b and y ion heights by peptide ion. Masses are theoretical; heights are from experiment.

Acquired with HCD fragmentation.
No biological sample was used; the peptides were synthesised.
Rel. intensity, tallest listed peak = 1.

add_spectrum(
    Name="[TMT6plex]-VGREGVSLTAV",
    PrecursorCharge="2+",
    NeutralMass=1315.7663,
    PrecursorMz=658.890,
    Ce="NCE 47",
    msms=[(457.7665, 1.00, "b7++"), (118.0863, 0.59, "y1+"), (189.1234, 0.59, "y2+"), (329.2386, 0.56, "b1+"), (364.7163, 0.33, "b5++"), (386.2601, 0.24, "b2+"), (514.3085, 0.21, "b8++"), (914.5257, 0.20, "b7+"), (414.2505, 0.17, "b6++"), (564.8323, 0.17, "b9++"), (542.3612, 0.12, "b3+"), (728.4252, 0.12, "b5+"), (988.5422, 0.12, "y10+"), (827.4937, 0.11, "b6+"), (671.4038, 0.09, "b4+"), (290.1711, 0.05, "y3+"), (600.3509, 0.05, "b10++"), (1027.6097, 0.05, "b8+"), (931.5208, 0.03, "y9+")]
)

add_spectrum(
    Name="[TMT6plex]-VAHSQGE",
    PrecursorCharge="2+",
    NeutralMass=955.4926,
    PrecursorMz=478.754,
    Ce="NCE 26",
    msms=[(376.7163, 1.00, "b5++"), (405.2270, 0.76, "b6++"), (537.3347, 0.48, "b3+"), (624.3667, 0.30, "b4+"), (312.6870, 0.23, "b4++"), (400.2757, 0.13, "b2+"), (333.1405, 0.12, "y3+"), (420.1725, 0.11, "y4+"), (148.0604, 0.05, "y1+"), (329.2386, 0.04, "b1+"), (205.0819, 0.03, "y2+"), (752.4252, 0.03, "b5+")]
)

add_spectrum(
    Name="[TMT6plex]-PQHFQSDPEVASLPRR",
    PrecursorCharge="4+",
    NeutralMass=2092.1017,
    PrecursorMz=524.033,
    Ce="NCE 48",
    msms=[(455.2816, 1.00, "b2+"), (175.1190, 0.49, "y1+"), (512.7985, 0.42, "y9++"), (592.3405, 0.32, "b3+"), (296.6739, 0.20, "b3++"), (535.2668, 0.13, "b7++"), (399.7509, 0.12, "y7++"), (428.2728, 0.12, "y3+"), (434.2374, 0.09, "b5++"), (699.4260, 0.06, "y6+"), (350.2166, 0.05, "y6++"), (370.2081, 0.05, "b4++"), (464.2722, 0.05, "y8++"), (628.3889, 0.05, "y5+"), (739.4089, 0.05, "b4+"), (798.4944, 0.03, "y7+"), (214.6400, 0.02, "y3++"), (271.1821, 0.02, "y4++"), (314.6981, 0.02, "y5++"), (327.2230, 0.02, "b1+"), (477.7534, 0.02, "b6++"), (541.3569, 0.02, "y4+"), (1024.5898, 0.02, "y9+"), (1069.5264, 0.02, "b7+"), (331.2201, 0.01, "y2+"), (927.5370, 0.01, "y8+")]
)

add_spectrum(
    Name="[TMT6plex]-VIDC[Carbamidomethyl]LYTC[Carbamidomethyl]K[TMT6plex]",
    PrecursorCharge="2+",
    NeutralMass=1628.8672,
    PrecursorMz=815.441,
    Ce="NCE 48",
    msms=[(329.2386, 1.00, "b1+"), (557.3496, 0.85, "b3+"), (717.3802, 0.38, "b4+"), (376.2757, 0.28, "y1+"), (442.3227, 0.28, "b2+"), (536.3064, 0.20, "y2+"), (637.3541, 0.17, "y3+"), (800.4174, 0.10, "y4+"), (830.4644, 0.10, "b5+"), (993.5276, 0.03, "b6+"), (913.5015, 0.02, "y5+")]
)

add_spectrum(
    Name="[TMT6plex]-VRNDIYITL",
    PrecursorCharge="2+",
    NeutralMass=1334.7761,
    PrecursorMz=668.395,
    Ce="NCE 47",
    msms=[(357.7084, 1.00, "b4++"), (714.4096, 0.24, "b4+"), (414.2505, 0.06, "b5++"), (233.1496, 0.05, "y2+"), (827.4937, 0.05, "b5+"), (132.1019, 0.04, "y1+"), (329.2386, 0.04, "b1+"), (495.7821, 0.04, "b6++"), (990.5570, 0.02, "b6+"), (485.3397, 0.01, "b2+"), (599.3827, 0.01, "b3+")]
)